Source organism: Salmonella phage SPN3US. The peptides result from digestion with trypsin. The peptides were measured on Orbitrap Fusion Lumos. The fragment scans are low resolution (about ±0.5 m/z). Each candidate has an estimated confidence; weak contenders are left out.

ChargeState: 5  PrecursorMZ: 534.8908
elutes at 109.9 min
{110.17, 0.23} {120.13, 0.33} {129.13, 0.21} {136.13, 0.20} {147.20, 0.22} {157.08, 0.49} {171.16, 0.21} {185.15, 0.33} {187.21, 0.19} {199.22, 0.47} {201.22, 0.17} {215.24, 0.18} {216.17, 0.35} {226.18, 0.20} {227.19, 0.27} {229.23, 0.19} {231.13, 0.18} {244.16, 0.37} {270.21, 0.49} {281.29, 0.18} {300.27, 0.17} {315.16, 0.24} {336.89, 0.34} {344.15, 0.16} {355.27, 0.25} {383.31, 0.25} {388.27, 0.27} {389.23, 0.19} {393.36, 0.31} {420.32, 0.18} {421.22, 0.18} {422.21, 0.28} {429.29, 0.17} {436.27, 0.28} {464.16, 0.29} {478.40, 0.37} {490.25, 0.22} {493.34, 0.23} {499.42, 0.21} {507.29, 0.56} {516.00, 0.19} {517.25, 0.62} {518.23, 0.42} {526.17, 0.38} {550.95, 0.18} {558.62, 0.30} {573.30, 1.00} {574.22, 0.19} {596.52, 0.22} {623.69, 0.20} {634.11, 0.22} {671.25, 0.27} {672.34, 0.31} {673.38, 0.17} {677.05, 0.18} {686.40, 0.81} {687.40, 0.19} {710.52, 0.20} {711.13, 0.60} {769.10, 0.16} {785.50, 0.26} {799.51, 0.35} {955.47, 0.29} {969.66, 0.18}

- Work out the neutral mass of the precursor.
  The neutral mass is 2669.418 Da, from (m/z − 1.00728) × 5.

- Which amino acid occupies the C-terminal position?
  K (lysine).

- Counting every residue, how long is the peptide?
  A total of 24 residues.

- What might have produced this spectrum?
  NEALITEILHDHAIDTVIHFAGLK
How sure: 0.99

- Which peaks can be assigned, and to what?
  110.17 -> immonium H, 120.13 -> immonium F, 129.13 -> y1-18, 147.20 -> y1, 216.17 -> a2, 226.18 -> b2-18, 244.16 -> b2, 300.27 -> y3-17, 315.16 -> b3, 336.89 -> y6^2, 388.27 -> y4, 393.36 -> y7^2, 493.34 -> y9^2, 517.25 -> y5-18, 550.95 -> y10^2, 596.52 -> y16^3 or b16^3, 672.34 -> y6, 673.38 -> y6+i, 711.13 -> y19^3 or y13^2, 769.10 -> y14^2, 785.50 -> y7

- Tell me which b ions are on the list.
  b2 and b3.

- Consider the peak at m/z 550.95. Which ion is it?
  The signal at m/z 550.95 corresponds to y10^2, namely the last 10 residues (DTVIHFAGLK), charge 2+.

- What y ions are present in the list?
  y1, y4, y6, y7, y9, y10 and y14.

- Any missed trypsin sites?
  There are none.